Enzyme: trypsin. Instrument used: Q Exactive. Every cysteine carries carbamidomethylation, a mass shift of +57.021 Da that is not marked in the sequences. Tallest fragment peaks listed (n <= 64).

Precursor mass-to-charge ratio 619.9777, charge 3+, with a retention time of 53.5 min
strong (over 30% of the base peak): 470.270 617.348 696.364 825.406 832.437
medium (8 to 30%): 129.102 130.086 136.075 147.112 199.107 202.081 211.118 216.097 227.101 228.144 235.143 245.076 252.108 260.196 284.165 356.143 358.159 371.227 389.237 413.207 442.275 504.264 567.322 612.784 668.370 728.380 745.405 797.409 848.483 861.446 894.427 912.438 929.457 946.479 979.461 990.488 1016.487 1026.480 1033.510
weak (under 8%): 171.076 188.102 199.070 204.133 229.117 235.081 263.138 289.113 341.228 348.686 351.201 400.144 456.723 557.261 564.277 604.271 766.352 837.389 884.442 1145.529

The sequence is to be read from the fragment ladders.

Precursor: m/z 619.9777; charge: 3+; neutral mass: 1856.911 Da.

The y series goes from the C-terminus, and its starting value is water plus a proton (19.018):
y1 147.112: +128.094 = K
y2 260.196: +113.084 = L/I
y3 389.237: +129.041 = E
y4 504.264: +115.027 = D
y5 617.348: +113.084 = L/I
y6 745.405: +128.057 = Q
y7 832.437: +87.032 = S
y8 946.479: +114.042 = N
y9 1033.510: +87.031 = S
From the last y ion to the intact peptide (MH+): 824.41 = a stretch of undetermined residues

The b ladder begins at 1.007 (a proton) and is read from the N-terminus:
b2 228.144: +227.137 = tentatively A + R, or L/I + N, or Q + V, order unknown
b3 341.228: +113.084 = L/I
b4 470.270: +129.042 = E
b5 567.322: +97.052 = P
b6 696.364: +129.042 = E
b7 825.406: +129.042 = E
b8 912.438: +87.032 = S
b9 1026.480: +114.042 = N

These singly charged ions give only part of the sequence: [227.137 Da]LEPEESNSQLDELK. Mass does not tell L from I, so L stands for either.

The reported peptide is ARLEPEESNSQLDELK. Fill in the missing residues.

The gap of 227.137 is AR, calculated 227.138.
Calculated mass 1856.912 Da; observed 1856.911 Da.

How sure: high, 99%
What each peak is:
y1-H2O+: 129.102
y1-NH3+: 130.086
y1+: 147.112
int(SQ-CO): 188.102
int(EP-CO): 199.107
int(SN): 202.081
b2-NH3+: 211.118
int(SQ): 216.097
int(EP): 227.101
b2+: 228.144
int(LD): 229.117
int(DE): 245.076
y2+: 260.196
b5++: 284.165
int(SNS): 289.113
b3+: 341.228
b6++: 348.686
int(EPE): 356.143
int(LDE): 358.159
y3-H2O+: 371.227
y3+: 389.237
b7++: 413.207
a4+: 442.275
b8++: 456.723
b4+: 470.270
y4+: 504.264
b10++: 557.261
b5+: 567.322
y5+: 617.348
a6+: 668.370
b6+: 696.364
y6-NH3+: 728.380
y6+: 745.405
a7+: 797.409
b7+: 825.406
y7+: 832.437
a8+: 884.442
b8-H2O+: 894.427
b8+: 912.438
y8-NH3+: 929.457
y8+: 946.479
y9-NH3+: 1016.487
b9+: 1026.480
y9+: 1033.510
y10-NH3+: 1145.529